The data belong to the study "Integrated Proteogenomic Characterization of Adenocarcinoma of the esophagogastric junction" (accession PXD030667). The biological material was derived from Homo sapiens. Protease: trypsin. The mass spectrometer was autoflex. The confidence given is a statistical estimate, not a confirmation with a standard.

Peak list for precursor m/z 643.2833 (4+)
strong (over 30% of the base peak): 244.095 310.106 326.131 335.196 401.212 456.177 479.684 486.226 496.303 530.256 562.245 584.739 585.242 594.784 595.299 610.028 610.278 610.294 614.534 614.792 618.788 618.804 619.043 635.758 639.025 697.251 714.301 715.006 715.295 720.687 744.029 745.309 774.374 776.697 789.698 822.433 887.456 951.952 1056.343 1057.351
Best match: unassigned
Measured neutral mass: 2569.104 Da